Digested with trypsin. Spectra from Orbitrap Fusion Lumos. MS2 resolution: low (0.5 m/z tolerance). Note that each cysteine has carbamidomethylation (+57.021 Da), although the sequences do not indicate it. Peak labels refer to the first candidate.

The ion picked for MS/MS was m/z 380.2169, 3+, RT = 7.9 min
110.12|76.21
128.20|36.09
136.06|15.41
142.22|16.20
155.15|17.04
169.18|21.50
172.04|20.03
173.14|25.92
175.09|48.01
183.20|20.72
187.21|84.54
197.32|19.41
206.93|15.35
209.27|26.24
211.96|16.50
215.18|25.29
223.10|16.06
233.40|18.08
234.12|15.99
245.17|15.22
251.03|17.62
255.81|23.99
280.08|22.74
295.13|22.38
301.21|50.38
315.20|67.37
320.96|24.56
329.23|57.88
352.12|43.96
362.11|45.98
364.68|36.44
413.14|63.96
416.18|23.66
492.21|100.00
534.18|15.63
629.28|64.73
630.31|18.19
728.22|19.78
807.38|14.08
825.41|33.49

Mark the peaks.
{"immonium H": 110.12, "immonium Y": 136.06, "a2": 173.14, "y1": 175.09, "y2-NH3": 215.18, "b5++": 255.81, "y5++": 315.20, "y3": 329.23, "y6++": 364.68, "y7++": 413.14, "y4": 492.21, "y5": 629.28, "y5 isotope": 630.31, "y6": 728.22, "y7": 825.41}

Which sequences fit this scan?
{"VTLPVHYPGR": "confident, 99%"}